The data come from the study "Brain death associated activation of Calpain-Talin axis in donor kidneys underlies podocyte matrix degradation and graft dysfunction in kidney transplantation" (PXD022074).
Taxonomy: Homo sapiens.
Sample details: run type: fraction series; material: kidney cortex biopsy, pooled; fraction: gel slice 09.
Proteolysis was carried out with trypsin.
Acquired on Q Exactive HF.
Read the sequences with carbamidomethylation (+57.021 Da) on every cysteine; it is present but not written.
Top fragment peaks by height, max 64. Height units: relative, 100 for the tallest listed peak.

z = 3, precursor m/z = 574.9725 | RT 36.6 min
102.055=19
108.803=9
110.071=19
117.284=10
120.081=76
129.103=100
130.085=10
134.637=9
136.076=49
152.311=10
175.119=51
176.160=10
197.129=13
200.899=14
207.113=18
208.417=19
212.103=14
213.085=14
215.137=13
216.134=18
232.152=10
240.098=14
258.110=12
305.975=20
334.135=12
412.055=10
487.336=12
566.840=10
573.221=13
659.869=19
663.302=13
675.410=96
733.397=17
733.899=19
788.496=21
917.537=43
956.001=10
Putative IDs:
  QEFGESKEITSAIKR (confidence 99%)
Modified residues: none | Molecular formula: C74H123N21O26 | Theoretical neutral mass: 1721.8948 Da | Precursor mass error: +0.5 ppm | Backbone bonds with an ion: 8 of 14 | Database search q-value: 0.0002 | Source protein: Methylmalonyl-CoA mutase, mitochondrial (MMUT, P22033) | Position in protein: 589-603 | Organism: Homo sapiens | Order not shown by the fragments: Q1-E2, G4-E5, S6-K7, T10-S11, A12-K14
Fragment annotation: y1 +R (175.12), y4 +AIK (487.34), y6 +TS (675.41), y7 +I (788.50), y8 +E (917.54), y10++ +SK (566.84), y12++ +GE (659.87), y13++ +F (733.40), b2 +QE (258.11), b2-H2O (240.10), b5-H2O (573.22), internal IT-H2O (197.13), internal IT (215.14), internal SK (216.13), imm(E) (102.06), imm(F) (120.08), y13++ iso1 (733.90)